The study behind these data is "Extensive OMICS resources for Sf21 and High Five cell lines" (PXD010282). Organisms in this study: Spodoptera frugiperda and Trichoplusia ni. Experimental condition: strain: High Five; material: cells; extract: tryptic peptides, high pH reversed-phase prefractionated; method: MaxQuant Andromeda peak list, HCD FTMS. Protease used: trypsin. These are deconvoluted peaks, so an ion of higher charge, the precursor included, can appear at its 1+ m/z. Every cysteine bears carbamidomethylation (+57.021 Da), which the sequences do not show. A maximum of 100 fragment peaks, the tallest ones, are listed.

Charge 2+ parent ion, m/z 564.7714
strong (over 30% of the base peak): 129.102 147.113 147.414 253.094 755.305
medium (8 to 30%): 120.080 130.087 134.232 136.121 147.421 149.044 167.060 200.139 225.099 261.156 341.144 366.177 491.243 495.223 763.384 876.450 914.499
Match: DHLEMELNK, 99%
Modified residues: none
Formula: C47H77N13O17S
Calculated monoisotopic mass: 1127.5281 Da
Share of listed intensity explained: 69%
Cleavages seen: 6 of 8
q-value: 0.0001
From protein: Uncharacterized protein LOC113502899 isoform X1 (LOC113502899, A0A7E5WI57)
Species: Trichoplusia ni
Order taken from the database: D1-H2, M5-E6
Matched peaks: y1+ (147.113), y2+ (261.156), y7+ (876.450), b2+ (253.094), b3+ (366.177), b4+ (495.223), b6+ (755.305), y1-H2O+ (129.102), y1-NH3+ (130.087), a2+ (225.099)